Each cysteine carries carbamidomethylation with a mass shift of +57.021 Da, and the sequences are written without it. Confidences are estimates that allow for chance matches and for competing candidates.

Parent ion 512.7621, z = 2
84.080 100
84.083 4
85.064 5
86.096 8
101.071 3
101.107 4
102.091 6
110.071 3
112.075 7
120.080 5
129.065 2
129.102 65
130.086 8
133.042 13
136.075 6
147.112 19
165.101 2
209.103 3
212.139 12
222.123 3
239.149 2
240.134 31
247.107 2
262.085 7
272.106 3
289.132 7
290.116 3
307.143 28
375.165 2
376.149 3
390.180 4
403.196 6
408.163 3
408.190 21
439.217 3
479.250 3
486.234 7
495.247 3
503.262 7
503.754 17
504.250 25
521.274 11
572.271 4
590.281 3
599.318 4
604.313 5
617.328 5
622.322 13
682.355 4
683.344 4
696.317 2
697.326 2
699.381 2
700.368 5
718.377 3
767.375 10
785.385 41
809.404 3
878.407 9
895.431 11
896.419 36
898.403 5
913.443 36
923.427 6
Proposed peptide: KQ[Ammonia-loss]YTLTCK
Match confidence: 65%
Assignments: 84.080 imm. K-NH3; 129.102 y_1-H2O; 785.385 y_6; 896.419 y_7; 240.134 b_2; 307.143 y_2; 504.250 b_4; 408.190 y_3; 147.112 y_1; 503.754 precursor-H2O^2; 622.322 y_5; 133.042 imm. C(cam); 212.139 a_2; 521.274 y_4; 767.375 y_6-H2O; 878.407 b_7; 130.086 y_1-NH3; 86.096 imm. L/I; 503.262 y_4-H2O; 262.085 int(TC); 289.132 y_2-H2O; 486.234 b_4-H2O; 403.196 b_3; 136.075 imm. Y; 700.368 b_6-H2O; 604.313 y_5-H2O; 617.328 b_5; 599.318 b_5-H2O; 390.180 y_3-H2O; 101.107 a_1; 718.377 b_6; 290.116 y_2-NH3; 222.123 b_2-H2O; 479.250 int(YTLT); 376.149 int(Q[Ammonia-loss]YT)

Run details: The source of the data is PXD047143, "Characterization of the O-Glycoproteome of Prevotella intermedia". The sample comes from Prevotella intermedia ATCC 25611 = DSM 20706. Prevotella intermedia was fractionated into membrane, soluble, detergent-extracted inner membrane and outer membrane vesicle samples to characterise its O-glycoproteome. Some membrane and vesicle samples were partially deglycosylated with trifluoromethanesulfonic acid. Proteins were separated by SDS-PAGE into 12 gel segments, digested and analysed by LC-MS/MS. Recorded for this sample: strain: ATCC 25611. Digestion: trypsin. What were the spectra measured on? Orbitrap Fusion Lumos.